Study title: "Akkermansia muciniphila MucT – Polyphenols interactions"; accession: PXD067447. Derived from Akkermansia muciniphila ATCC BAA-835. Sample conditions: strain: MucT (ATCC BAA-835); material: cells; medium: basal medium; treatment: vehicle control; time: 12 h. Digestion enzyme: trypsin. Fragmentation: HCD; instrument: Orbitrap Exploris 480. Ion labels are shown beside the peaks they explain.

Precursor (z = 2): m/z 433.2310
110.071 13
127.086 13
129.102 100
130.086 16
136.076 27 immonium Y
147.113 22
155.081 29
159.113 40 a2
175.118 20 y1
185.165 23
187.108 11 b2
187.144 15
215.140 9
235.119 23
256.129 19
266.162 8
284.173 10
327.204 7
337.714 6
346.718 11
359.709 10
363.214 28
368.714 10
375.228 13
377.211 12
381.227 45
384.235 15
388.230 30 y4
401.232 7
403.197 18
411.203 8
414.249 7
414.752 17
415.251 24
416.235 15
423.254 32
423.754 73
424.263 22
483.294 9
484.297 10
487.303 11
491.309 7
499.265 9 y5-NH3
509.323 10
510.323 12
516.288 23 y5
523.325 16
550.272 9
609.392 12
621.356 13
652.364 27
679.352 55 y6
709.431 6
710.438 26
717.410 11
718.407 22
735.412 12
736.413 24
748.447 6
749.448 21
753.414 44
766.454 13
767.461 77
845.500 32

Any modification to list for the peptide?
No, there is none to report.

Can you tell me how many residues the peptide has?
8 residues in total.

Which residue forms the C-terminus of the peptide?
Arginine, written R.

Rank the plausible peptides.
SVYQAAAR
Conf.: very high, 99%